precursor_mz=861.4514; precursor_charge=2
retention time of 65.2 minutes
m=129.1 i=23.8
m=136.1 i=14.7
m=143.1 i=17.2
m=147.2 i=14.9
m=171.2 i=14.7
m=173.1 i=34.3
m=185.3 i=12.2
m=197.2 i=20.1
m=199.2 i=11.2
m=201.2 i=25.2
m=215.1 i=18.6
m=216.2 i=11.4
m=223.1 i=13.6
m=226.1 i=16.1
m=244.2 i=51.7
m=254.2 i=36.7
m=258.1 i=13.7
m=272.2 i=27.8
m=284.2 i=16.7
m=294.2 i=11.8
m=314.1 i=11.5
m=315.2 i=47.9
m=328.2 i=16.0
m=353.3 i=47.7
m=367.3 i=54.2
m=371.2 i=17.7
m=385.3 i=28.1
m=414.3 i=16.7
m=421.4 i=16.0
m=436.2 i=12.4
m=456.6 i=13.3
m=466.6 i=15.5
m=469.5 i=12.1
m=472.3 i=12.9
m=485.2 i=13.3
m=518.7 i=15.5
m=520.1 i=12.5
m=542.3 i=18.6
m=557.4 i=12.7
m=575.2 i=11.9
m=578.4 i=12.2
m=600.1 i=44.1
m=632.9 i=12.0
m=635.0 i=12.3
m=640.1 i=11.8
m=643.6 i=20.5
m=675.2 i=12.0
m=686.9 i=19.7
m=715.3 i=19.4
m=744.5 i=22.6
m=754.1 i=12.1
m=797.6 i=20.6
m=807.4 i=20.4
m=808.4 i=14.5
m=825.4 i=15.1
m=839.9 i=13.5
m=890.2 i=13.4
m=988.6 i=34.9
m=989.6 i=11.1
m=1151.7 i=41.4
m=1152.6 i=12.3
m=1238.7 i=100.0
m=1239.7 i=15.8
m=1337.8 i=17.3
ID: IGITVSYEDTTGAVAPK
Match confidence: very high
Theoretical neutral mass: 1720.8883 Da
Error: -0.0 ppm
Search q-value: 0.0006
Protein match: FAD-binding PCMH-type domain-containing protein (FOXG_08948, A0A0J9V8S8)
Residues: 280-296
Taxon: Fusarium oxysporum
Order not shown by the fragments: I1-G2, E8-D9
Fragment ions:
m/z 129.1: y1-H2O
m/z 136.1: Y immonium
m/z 143.1: a2
m/z 147.2: y1
m/z 171.2: b2
m/z 226.1: y2-H2O
m/z 244.2: y2
m/z 284.2: b3
m/z 315.2: y3
m/z 367.3: b4-H2O
m/z 385.3: b4
m/z 414.3: y4
m/z 485.2: y5
m/z 542.3: y6
m/z 643.6: y7
m/z 744.5: y8
m/z 988.6: y10
m/z 989.6: y10 M+1
m/z 1151.7: y11
m/z 1152.6: y11 M+1
m/z 1238.7: y12
m/z 1239.7: y12 M+1
m/z 1337.8: y13

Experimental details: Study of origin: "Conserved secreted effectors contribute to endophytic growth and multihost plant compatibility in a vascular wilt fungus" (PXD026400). Origin (species): Fusarium oxysporum f. sp. lycopersici 4287. Sample details: strain: 4287; extract: secreted proteins, 3 kDa cutoff concentrate, in-gel trypsin digest. The protease here was trypsin. The mass spectrometer used for acquisition was LTQ Orbitrap Elite. Low-resolution MS/MS; allow 0.5 m/z on fragment masses.